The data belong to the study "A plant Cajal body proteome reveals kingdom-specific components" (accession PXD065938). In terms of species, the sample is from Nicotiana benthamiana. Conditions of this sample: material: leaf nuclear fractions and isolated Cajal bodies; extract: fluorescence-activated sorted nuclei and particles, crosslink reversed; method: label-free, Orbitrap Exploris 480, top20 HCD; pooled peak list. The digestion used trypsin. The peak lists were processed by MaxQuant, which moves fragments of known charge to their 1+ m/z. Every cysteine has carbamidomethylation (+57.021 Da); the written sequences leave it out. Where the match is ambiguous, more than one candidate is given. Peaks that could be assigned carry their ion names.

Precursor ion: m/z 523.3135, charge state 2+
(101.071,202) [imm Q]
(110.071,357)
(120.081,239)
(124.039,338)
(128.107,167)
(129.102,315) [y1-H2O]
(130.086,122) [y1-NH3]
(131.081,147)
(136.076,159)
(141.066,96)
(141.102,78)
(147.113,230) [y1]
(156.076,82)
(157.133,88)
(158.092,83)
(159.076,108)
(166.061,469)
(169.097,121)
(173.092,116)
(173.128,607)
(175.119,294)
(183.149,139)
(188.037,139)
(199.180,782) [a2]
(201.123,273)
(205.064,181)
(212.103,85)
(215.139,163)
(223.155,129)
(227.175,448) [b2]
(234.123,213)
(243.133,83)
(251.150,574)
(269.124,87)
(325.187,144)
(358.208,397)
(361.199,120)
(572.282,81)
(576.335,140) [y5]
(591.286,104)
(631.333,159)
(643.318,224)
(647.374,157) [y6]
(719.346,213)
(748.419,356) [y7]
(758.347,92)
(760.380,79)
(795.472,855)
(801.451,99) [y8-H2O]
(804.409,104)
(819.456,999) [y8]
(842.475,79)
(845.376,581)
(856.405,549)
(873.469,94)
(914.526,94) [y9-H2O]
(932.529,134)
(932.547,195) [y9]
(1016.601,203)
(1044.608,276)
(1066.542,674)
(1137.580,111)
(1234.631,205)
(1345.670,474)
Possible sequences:
1) ILATATSQLK: very likely
PTMs: none
Elemental formula: C46H84N12O15
Calculated monoisotopic mass: 1044.6179 Da
Matched intensity: 26%
Observed mass: 1044.612 Da
Order not fixed by the main ion series: T6-L9